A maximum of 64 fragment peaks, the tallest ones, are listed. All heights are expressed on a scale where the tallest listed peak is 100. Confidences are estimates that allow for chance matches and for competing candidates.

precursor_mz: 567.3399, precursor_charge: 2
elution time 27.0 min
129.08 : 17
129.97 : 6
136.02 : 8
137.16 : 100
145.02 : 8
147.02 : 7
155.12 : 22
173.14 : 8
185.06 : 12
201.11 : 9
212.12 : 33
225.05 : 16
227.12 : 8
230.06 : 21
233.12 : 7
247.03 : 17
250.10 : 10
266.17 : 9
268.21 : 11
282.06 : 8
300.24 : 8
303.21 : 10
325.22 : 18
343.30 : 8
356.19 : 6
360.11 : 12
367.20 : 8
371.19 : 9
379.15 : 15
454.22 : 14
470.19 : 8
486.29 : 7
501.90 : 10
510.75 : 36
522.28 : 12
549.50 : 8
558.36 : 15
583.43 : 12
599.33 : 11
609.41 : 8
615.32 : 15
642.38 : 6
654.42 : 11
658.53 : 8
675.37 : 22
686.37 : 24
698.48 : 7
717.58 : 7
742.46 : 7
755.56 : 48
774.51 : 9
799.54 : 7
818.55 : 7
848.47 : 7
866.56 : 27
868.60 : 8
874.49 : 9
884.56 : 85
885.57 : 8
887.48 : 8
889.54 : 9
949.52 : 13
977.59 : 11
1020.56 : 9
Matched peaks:
mz,ion
155.12,y1 +K(+8.01)
268.21,y2 +L
367.20,y3 +V
454.22,y4 +S
583.43,y5 +E
654.42,y6 +A
755.56,y7 +T
884.56,y8 +E
1020.56,y9 +K(+8.01)
510.75,y9(2+)
250.10,b2 +LK(+8.01)
379.15,b3 +E
866.56,b8
137.16,y1-H2O
233.12,b2-NH3
848.47,b8-H2O
558.36,precursor-H2O(2+)
885.57,y8 iso1
Possible peptides:
1. LK(+8.01)ETAESVLK(+8.01), confident
Chemical formula: C37[13C]12H88N8[15N]4O17
Theoretical neutral mass: 1132.6674 Da
Explained intensity: 47%
Bonds covered: 9 of 9
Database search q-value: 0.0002
Taxon: Homo sapiens

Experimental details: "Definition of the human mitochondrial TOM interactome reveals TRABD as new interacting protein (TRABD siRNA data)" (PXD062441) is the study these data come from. The origin of the sample is Homo sapiens. Recorded for this sample: strain: HEK293 Flp-In T-REx; material: whole cell lysate; medium: SILAC DMEM high glucose with 10% dialyzed FBS; time: 72 h after siRNA transfection; silac mix: TRABD siRNA versus non-targeting siRNA. Proteolytic enzyme: trypsin. Spectra were recorded on Orbitrap Ascend using HCD fragmentation. Expect fragment mass errors of up to 0.5 m/z.